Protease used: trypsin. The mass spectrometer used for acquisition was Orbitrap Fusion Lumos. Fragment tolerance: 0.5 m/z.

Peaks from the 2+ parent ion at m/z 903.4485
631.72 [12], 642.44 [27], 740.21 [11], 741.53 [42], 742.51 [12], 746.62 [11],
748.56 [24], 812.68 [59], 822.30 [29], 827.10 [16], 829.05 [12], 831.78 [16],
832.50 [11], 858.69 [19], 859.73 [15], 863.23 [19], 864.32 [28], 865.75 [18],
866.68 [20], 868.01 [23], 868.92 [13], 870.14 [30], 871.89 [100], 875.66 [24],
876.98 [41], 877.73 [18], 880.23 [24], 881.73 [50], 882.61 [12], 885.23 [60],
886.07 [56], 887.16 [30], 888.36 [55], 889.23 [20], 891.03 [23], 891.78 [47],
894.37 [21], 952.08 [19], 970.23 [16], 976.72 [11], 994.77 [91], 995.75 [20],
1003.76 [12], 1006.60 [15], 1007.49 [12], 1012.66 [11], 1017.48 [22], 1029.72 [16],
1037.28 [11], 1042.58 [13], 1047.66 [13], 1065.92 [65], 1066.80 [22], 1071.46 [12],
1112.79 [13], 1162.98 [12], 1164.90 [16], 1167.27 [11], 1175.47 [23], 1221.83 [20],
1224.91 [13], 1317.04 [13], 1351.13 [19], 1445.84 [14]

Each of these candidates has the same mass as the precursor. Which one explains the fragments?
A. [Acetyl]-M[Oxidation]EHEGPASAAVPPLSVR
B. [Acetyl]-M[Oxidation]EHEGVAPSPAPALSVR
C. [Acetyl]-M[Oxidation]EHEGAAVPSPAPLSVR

B

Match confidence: near certain, 99%
Labelled peaks: b5 642.44, b6 741.53, b6+i 742.51, b7 812.68, y10-18 976.72, y10 994.77, y10+i 995.75, y11 1065.92, y11+i 1066.80, y12 1164.90, y13 1221.83, y14 1351.13, b14 1445.84